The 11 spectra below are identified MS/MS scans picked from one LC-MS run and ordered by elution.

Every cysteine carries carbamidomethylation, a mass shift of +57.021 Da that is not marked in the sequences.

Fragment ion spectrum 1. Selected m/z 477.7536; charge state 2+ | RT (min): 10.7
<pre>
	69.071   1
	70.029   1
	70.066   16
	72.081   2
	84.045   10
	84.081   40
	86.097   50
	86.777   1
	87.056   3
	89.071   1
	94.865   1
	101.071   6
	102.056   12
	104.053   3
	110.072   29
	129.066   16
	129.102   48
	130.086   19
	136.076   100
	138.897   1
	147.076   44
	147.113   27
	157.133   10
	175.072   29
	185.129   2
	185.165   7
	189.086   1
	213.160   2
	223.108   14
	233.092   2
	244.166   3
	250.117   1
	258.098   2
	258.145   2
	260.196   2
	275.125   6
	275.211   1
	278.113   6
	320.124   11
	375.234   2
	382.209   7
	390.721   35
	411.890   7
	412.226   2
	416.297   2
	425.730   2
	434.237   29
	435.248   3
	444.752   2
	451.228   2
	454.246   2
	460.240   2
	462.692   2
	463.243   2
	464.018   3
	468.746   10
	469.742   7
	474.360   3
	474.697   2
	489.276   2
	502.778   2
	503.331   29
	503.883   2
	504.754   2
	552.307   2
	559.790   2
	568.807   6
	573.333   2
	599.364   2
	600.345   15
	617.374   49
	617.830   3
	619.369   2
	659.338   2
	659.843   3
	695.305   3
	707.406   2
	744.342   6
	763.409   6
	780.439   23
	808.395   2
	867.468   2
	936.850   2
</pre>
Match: SSYNSRLK [0.99]
Peaks accounted for:
147.113: y1 +K
260.196: y2 +L
416.297: y3 +R
503.331: y4 +S
617.374: y5 +N
780.439: y6 +Y
390.721: y6²⁺
867.468: y7 +S
434.237: y7²⁺
175.072: b2 +SS
695.305: b6
808.395: b7 +L
129.102: y1-H2O
130.086: y1-NH3
599.364: y5-H2O
600.345: y5-NH3
763.409: y6-NH3
382.209: y6-NH3²⁺
320.124: b3-H2O
147.076: a2
468.746: precursor-H2O²⁺
250.117: internal-YN-CO
278.113: internal-YN
84.081: K-NH3 immonium
86.097: L/I immonium
87.056: N immonium
136.076: Y immonium

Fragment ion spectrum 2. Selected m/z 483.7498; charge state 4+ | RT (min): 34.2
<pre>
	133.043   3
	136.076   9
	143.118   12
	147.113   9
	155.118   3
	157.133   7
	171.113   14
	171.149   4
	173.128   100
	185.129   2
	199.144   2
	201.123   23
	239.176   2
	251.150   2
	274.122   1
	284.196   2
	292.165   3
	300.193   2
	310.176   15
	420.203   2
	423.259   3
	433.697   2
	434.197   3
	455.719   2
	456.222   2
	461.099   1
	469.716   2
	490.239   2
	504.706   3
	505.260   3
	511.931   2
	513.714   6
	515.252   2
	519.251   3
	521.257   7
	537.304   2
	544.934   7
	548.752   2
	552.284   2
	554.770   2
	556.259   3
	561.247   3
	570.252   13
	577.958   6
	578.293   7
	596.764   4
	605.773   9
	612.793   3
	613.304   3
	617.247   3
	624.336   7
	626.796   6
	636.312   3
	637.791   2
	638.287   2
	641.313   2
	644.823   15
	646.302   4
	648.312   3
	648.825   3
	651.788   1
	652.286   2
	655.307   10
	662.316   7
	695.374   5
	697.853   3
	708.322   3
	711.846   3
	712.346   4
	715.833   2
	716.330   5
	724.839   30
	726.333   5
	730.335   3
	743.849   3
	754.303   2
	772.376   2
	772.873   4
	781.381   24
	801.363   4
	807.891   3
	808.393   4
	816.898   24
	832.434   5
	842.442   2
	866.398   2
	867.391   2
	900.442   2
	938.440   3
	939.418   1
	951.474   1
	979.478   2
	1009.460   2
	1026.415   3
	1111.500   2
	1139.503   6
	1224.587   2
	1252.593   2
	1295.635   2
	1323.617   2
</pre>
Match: TVVALCGQRDHASNIYK [0.99]
Peaks accounted for:
147.113: y1 +K
310.176: y2 +Y
423.259: y3 +I
537.304: y4 +N
624.336: y5 +S
695.374: y6 +A
832.434: y7 +H
552.284: y9²⁺ +RD
644.823: y11²⁺ +GQ
724.839: y12²⁺ +C
781.381: y13²⁺ +L
521.257: y13³⁺
816.898: y14²⁺ +A
544.934: y14³⁺
577.958: y15³⁺ +V
201.123: b2 +TV
300.193: b3 +V
292.165: y2-H2O
636.312: y11-NH3²⁺
715.833: y12-H2O²⁺
716.330: y12-NH3²⁺
772.376: y13-H2O²⁺
772.873: y13-NH3²⁺
807.891: y14-H2O²⁺
808.393: y14-NH3²⁺
173.128: a2
143.118: internal-VA-CO
157.133: internal-AL-CO
171.113: internal-VA
171.149: internal-VV-CO
185.129: internal-AL
199.144: internal-VV
274.122: internal-LC
284.196: internal-VAL
133.043: C(cam) immonium
136.076: Y immonium
578.293: y15³⁺ iso1

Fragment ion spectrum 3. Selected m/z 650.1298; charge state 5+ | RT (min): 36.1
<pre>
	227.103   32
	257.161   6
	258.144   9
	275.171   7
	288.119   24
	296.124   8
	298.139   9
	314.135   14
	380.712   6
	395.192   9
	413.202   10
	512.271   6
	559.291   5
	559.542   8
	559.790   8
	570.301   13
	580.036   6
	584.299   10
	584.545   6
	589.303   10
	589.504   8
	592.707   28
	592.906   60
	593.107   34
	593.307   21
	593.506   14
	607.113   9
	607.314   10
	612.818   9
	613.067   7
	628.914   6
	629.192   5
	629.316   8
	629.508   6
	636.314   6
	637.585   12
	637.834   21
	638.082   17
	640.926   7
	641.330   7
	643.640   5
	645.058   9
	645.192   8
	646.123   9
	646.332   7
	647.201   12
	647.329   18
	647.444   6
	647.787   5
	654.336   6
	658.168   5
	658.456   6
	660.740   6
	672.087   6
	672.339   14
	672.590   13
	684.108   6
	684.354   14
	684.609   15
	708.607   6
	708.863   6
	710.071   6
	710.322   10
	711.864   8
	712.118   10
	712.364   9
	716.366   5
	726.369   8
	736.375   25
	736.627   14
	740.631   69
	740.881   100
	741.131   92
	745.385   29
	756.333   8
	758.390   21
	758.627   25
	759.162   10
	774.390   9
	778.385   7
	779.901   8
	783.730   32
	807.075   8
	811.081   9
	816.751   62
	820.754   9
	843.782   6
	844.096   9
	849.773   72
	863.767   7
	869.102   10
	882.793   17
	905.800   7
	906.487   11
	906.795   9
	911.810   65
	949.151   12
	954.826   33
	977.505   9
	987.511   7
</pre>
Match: SEAPESVVVDYNNRKPVNRDGLSSSRDQK [0.90]
Peaks accounted for:
275.171: y2 +QK
977.505: y9
779.901: y14²⁺
745.385: y19³⁺
783.730: y20³⁺ +D
816.751: y21³⁺ +V
849.773: y22³⁺ +V
882.793: y23³⁺ +V
911.810: y24³⁺ +S
954.826: y25³⁺ +E
592.707: y26⁵⁺ +P
288.119: b3 +SEA
257.161: y2-H2O
258.144: y2-NH3
395.192: y7-H2O²⁺
296.124: internal-PES-H2O
298.139: internal-EAP
314.135: internal-PES
413.202: internal-PESV
512.271: internal-PESVV
592.906: y26⁵⁺ iso1
593.107: y26⁵⁺ iso2
593.307: y26⁵⁺ iso3

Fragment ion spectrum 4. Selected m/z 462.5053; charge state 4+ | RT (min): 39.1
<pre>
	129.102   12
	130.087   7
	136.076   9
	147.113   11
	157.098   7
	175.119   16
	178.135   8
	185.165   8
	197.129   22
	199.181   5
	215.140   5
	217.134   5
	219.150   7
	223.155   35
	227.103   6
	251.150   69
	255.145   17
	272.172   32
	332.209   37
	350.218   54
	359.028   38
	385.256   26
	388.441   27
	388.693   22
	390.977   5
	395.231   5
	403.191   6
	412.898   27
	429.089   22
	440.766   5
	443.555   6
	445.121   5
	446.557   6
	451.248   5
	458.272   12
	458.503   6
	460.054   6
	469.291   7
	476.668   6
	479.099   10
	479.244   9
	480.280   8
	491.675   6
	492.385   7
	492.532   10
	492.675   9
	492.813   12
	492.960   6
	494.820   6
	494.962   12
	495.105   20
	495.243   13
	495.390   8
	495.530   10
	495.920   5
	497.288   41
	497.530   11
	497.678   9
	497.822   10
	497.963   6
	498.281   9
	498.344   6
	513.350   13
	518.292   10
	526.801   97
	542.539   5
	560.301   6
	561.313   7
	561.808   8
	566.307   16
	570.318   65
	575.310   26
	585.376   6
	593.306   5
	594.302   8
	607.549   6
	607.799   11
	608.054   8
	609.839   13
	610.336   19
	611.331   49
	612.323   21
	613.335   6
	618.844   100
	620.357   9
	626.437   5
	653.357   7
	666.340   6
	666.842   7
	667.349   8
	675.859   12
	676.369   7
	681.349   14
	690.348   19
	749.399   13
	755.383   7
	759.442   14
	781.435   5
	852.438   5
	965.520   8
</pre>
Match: HLVFNPSHRSSSILPR [0.99]
Peaks accounted for:
175.119: y1 +R
272.172: y2 +P
385.256: y3 +L
498.344: y4 +I
585.376: y5 +S
759.442: y7 +SS
458.272: y8²⁺ +R
526.801: y9²⁺ +H
570.318: y10²⁺ +S
618.844: y11²⁺ +P
412.898: y11³⁺
749.399: y13²⁺ +FN
251.150: b2 +HL
350.218: b3 +V
497.288: b4 +F
611.331: b5 +N
255.145: y2-NH3
518.292: y9-NH3²⁺
561.313: y10-H2O²⁺
561.808: y10-NH3²⁺
609.839: y11-H2O²⁺
610.336: y11-NH3²⁺
667.349: y12-NH3²⁺
332.209: b3-H2O
594.302: b5-NH3
666.340: b12-H2O²⁺
223.155: a2
469.291: a4
666.842: b12-H2O²⁺ iso1

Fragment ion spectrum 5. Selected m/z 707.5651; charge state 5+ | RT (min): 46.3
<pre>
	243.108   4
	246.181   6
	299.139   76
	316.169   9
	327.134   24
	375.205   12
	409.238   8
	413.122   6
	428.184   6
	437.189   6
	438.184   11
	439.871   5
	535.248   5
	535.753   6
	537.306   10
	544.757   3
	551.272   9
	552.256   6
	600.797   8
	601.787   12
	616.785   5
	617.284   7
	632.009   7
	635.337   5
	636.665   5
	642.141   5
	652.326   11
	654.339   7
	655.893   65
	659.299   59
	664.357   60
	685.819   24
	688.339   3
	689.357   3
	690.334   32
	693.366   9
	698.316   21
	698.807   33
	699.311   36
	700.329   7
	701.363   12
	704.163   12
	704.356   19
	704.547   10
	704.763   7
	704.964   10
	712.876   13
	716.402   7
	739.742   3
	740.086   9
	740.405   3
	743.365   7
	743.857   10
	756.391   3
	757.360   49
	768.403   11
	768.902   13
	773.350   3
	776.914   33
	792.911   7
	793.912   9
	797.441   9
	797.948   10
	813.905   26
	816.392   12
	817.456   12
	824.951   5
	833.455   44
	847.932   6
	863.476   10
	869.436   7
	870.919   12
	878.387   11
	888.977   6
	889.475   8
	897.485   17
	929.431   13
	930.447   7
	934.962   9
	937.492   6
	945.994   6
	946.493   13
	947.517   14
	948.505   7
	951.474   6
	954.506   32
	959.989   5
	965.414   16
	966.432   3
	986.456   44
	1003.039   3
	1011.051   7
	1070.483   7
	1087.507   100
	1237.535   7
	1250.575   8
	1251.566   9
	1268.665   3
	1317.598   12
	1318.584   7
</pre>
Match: DCHLHRHFVDPVLNQLQRPPQETGERLNK [0.99]
Peaks accounted for:
716.402: y6
817.456: y7 +T
409.238: y7²⁺
946.493: y8 +E
316.169: y8³⁺
1268.665: y11 +PPQ
712.876: y12²⁺ +R
776.914: y13²⁺ +Q
833.455: y14²⁺ +L
897.485: y15²⁺ +Q
954.506: y16²⁺ +N
636.665: y16³⁺
1011.051: y17²⁺ +L
739.742: y19³⁺ +PV
413.122: b3 +DCH
552.256: b8²⁺
601.787: b9²⁺ +V
1317.598: b10 +D
659.299: b10²⁺
439.871: b10³⁺
757.360: b12²⁺ +PV
813.905: b13²⁺ +L
870.919: b14²⁺ +N
934.962: b15²⁺ +Q
768.403: y13-NH3²⁺
824.951: y14-NH3²⁺
888.977: y15-NH3²⁺
945.994: y16-NH3²⁺
698.807: b11-H2O²⁺
699.311: b11-NH3²⁺
704.163: precursor-NH3⁵⁺
768.902: y13-NH3²⁺ iso1
889.475: y15-NH3²⁺ iso1

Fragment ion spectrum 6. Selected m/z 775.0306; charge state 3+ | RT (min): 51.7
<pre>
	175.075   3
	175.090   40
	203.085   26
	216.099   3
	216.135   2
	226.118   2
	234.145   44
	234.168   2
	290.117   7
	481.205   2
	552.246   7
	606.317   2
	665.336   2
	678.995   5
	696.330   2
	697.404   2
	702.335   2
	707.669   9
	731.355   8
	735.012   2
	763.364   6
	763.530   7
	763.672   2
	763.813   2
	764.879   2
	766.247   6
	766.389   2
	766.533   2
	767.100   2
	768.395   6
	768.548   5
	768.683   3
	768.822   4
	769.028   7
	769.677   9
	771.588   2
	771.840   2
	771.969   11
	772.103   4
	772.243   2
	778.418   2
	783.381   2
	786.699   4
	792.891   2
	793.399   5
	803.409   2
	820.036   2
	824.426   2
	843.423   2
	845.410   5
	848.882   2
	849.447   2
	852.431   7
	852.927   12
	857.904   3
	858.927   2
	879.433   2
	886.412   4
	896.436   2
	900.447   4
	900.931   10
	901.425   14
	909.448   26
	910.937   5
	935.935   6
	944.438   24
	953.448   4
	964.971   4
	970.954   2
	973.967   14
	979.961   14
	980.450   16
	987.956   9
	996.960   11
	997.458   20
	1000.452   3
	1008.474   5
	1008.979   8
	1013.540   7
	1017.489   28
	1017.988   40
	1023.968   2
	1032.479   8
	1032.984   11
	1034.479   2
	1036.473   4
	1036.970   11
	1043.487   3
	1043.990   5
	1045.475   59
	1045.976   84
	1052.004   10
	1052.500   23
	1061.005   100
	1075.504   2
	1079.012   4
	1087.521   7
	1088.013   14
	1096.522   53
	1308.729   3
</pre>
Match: MASSENGTNFRFTRFVEDSK [0.90]
Peaks accounted for:
234.145: y2 +SK
175.090: y3²⁺ +D
852.431: y14²⁺
909.448: y15²⁺ +N
973.967: y16²⁺ +E
1017.489: y17²⁺ +S
1061.005: y18²⁺ +S
707.669: y18³⁺
1096.522: y19²⁺ +A
731.355: y19³⁺
203.085: b2 +MA
290.117: b3 +S
987.956: b17²⁺
1045.475: b18²⁺ +D
216.135: y2-H2O
764.879: y12-NH3²⁺
843.423: y14-H2O²⁺
900.447: y15-H2O²⁺
900.931: y15-NH3²⁺
964.971: y16-H2O²⁺
1008.474: y17-H2O²⁺
1008.979: y17-NH3²⁺
1052.004: y18-H2O²⁺
1052.500: y18-NH3²⁺
1087.521: y19-H2O²⁺
1088.013: y19-NH3²⁺
1036.473: b18-H2O²⁺
1036.970: b18-NH3²⁺
769.028: precursor-H2O³⁺
216.099: internal-TN
852.927: y14²⁺ iso1
1017.988: y17²⁺ iso1
1045.976: b18²⁺ iso1

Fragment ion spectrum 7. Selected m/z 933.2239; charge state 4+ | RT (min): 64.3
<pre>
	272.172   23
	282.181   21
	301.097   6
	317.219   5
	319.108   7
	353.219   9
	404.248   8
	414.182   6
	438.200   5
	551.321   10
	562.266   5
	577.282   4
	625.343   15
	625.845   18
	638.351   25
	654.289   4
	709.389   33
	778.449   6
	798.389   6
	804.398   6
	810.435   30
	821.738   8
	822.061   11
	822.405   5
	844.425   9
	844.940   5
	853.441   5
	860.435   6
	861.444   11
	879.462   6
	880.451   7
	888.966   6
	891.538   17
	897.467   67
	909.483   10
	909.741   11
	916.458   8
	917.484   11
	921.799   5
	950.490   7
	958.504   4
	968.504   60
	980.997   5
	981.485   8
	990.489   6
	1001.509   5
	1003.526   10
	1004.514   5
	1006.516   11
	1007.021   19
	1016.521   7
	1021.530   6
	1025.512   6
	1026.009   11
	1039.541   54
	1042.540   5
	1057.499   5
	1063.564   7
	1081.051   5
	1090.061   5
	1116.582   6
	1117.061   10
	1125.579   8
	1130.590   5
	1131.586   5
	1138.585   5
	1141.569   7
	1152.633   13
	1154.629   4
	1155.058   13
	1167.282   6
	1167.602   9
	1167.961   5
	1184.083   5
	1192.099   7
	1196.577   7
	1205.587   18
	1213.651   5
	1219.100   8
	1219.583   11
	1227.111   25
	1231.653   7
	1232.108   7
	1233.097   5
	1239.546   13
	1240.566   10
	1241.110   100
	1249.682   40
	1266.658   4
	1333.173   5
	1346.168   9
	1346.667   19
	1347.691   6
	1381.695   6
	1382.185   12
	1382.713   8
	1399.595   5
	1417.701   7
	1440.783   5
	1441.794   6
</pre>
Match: ACSLGSEPTAPGPSRRSWSAGPVTAPLAASTASFSAVK [0.90]
Peaks accounted for:
317.219: y3 +AVK
404.248: y4 +S
551.321: y5 +F
638.351: y6 +S
709.389: y7 +A
810.435: y8 +T
897.467: y9 +S
968.504: y10 +A
1039.541: y11 +A
1152.633: y12 +L
1249.682: y13 +P
625.343: y13²⁺
319.108: b3 +ACS
1155.058: b23²⁺
1205.587: b24²⁺ +T
1241.110: b25²⁺ +A
1346.168: b27²⁺ +PL
1381.695: b28²⁺ +A
879.462: y9-H2O
950.490: y10-H2O
1021.530: y11-H2O
1001.509: y21-NH3²⁺
301.097: b3-H2O
414.182: b4-H2O
1196.577: b24-H2O²⁺
282.181: internal-APL
353.219: internal-APLA
625.845: y13²⁺ iso1
1346.667: b27²⁺ iso1
1382.185: b28²⁺ iso1

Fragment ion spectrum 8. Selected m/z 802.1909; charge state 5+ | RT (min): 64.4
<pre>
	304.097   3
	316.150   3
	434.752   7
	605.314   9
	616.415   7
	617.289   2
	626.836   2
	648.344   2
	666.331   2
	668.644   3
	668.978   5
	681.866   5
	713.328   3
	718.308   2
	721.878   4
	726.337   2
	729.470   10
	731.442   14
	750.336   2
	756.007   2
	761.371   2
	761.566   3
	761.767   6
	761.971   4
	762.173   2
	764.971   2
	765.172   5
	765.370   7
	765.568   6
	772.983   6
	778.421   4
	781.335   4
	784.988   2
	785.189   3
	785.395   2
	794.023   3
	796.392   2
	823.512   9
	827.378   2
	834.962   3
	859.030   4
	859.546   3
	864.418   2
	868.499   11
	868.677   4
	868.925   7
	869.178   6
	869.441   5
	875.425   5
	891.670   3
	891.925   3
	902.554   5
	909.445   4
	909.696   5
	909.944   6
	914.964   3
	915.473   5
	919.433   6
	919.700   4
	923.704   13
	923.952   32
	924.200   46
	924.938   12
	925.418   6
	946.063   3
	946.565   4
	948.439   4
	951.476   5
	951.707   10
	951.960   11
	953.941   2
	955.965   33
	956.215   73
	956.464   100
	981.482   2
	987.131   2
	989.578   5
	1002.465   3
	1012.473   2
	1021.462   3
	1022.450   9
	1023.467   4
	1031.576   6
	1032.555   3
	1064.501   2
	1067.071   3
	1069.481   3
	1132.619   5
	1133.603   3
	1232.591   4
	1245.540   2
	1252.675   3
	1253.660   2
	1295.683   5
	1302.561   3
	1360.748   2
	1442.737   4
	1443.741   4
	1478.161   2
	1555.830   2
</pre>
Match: SVEGYYQESGRAGRDGEISHCLLFYTYHDVTRLK [0.90]
Peaks accounted for:
616.415: y5
731.442: y6 +D
868.499: y7 +H
434.752: y7²⁺
1031.576: y8 +Y
1132.619: y9 +T
1295.683: y10 +Y
648.344: y10²⁺
1442.737: y11 +F
721.878: y11²⁺
1555.830: y12 +L
778.421: y12²⁺
834.962: y13²⁺ +L
914.964: y14²⁺ +C
764.971: y32⁵⁺
316.150: b3 +SVE
1021.462: b19²⁺
1012.473: b19-H2O²⁺
765.172: y32⁵⁺ iso1
765.370: y32⁵⁺ iso2
765.568: y32⁵⁺ iso3
915.473: y14²⁺ iso1
1443.741: y11 iso1

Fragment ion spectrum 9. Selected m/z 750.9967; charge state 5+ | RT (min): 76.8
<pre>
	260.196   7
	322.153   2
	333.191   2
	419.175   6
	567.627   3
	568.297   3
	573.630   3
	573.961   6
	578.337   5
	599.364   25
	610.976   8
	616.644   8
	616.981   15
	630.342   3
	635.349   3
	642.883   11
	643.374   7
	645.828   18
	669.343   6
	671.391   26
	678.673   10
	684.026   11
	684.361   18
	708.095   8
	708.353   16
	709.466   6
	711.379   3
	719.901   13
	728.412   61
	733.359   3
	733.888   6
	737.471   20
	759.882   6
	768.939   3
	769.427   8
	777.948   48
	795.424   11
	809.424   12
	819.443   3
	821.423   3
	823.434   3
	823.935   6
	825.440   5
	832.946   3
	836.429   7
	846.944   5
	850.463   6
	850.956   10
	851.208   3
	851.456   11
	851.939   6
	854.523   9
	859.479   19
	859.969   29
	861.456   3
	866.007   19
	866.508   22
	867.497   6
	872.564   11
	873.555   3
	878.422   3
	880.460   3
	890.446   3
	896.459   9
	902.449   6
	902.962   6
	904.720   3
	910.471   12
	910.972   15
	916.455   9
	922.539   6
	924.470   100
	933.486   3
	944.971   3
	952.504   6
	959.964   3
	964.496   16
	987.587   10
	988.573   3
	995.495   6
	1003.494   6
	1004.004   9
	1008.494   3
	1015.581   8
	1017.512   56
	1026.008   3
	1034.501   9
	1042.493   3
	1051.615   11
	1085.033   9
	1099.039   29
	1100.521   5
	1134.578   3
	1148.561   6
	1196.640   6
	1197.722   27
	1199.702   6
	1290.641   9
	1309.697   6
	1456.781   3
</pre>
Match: GLSSHARSHLRQMGVTEWYVNGSPIDTLREILK [0.90]
Peaks accounted for:
260.196: y2 +LK
872.564: y7
987.587: y8 +D
1197.722: y10 +PI
599.364: y10²⁺
642.883: y11²⁺ +S
671.391: y12²⁺ +G
728.412: y13²⁺ +N
777.948: y14²⁺ +V
859.479: y15²⁺ +Y
952.504: y16²⁺ +W
635.349: y16³⁺
759.882: b14²⁺
809.424: b15²⁺ +V
573.630: b16³⁺ +T
924.470: b17²⁺ +E
616.644: b17³⁺
1017.512: b18²⁺ +W
678.673: b18³⁺
1099.039: b19²⁺ +Y
1148.561: b20²⁺ +V
719.901: y13-NH3²⁺
768.939: y14-H2O²⁺
769.427: y14-NH3²⁺
850.463: y15-H2O²⁺
850.956: b16-H2O²⁺
1008.494: b18-H2O²⁺
616.981: b17³⁺ iso1
851.456: b16-H2O²⁺ iso1

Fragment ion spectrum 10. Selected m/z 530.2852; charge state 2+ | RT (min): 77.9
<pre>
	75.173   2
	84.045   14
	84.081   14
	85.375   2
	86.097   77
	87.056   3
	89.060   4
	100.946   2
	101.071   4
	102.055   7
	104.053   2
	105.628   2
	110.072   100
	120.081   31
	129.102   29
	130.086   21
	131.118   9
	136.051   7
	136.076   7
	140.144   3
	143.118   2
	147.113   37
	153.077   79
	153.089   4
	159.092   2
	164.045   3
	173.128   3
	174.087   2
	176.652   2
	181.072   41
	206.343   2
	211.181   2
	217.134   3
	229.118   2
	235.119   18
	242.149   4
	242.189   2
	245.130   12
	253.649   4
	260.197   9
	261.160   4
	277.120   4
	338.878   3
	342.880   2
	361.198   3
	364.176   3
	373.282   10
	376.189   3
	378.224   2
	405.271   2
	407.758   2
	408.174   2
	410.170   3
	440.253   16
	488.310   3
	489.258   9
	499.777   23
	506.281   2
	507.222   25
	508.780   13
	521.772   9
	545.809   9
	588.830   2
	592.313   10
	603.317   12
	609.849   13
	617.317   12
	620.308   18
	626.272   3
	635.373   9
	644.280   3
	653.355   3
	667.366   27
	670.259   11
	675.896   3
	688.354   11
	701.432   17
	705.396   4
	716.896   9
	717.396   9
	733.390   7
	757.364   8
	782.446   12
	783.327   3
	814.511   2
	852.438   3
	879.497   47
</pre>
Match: [+43.0058]-HPFFDLLK [0.99]
Peaks accounted for:
147.113: y1 +K
260.197: y2 +L
373.282: y3 +L
488.310: y4 +D
635.373: y5 +F
782.446: y6 +F
879.497: y7 +P
440.253: y7²⁺
181.072: b1 +[+43.0058]-H
129.102: y1-H2O
130.086: y1-NH3
242.189: y2-H2O
153.077: a1
521.772: precursor-NH3²⁺
217.134: internal-PF-CO
229.118: internal-DL
245.130: internal-PF
376.189: internal-FDL
410.170: internal-FFD
507.222: internal-PFFD
620.308: internal-PFFDL
733.390: internal-PFFDLL
84.081: K-NH3 immonium
86.097: L/I immonium
110.072: H immonium
120.081: F immonium

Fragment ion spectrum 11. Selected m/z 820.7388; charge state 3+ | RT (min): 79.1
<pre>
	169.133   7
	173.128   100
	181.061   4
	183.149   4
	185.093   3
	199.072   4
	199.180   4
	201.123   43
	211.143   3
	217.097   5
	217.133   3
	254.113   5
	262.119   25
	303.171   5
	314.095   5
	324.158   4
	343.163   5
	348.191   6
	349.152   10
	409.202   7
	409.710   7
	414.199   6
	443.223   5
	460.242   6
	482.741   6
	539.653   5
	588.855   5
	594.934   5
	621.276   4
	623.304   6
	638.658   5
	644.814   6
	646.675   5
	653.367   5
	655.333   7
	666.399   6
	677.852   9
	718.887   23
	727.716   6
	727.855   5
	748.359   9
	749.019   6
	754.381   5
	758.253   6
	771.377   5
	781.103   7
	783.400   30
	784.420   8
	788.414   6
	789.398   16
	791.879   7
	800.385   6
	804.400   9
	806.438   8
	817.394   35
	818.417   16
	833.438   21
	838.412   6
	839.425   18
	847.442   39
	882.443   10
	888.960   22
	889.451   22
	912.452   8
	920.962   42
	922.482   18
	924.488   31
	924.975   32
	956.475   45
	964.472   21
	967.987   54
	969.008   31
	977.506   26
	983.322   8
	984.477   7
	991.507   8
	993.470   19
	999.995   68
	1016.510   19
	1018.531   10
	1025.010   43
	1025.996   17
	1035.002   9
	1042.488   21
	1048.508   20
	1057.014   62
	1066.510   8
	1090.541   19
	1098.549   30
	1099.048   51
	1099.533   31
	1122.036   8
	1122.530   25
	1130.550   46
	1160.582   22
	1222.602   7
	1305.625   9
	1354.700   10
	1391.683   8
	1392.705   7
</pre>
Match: SIFNSAM[+15.9949]QEMEVYVENIRRK [0.99]
Peaks accounted for:
588.855: y9²⁺
653.367: y10²⁺ +E
718.887: y11²⁺ +M
783.400: y12²⁺ +E
847.442: y13²⁺ +Q
920.962: y14²⁺ +M[+15.9949]
956.475: y15²⁺ +A
999.995: y16²⁺ +S
1057.014: y17²⁺ +N
1130.550: y18²⁺ +F
201.123: b2 +SI
348.191: b3 +F
888.960: y14-CH4SO²⁺
912.452: y14-NH3²⁺
967.987: y16-CH4SO²⁺
1025.010: y17-CH4SO²⁺
1048.508: y17-NH3²⁺
1098.549: y18-CH4SO²⁺
1122.036: y18-NH3²⁺
173.128: a2
343.163: internal-VEN
349.152: internal-FNS
1099.048: y18-CH4SO²⁺ iso1

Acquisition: The biological material was derived from Homo sapiens. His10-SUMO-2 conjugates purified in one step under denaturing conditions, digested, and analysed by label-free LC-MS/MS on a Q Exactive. Conditions of this sample: strain: U2OS; treatment: hydroxyurea; time: 24 h; extract: His10-SUMO-2 conjugate purification (denaturing). Proteins were digested with trypsin. The spectra were recorded with HCD fragmentation.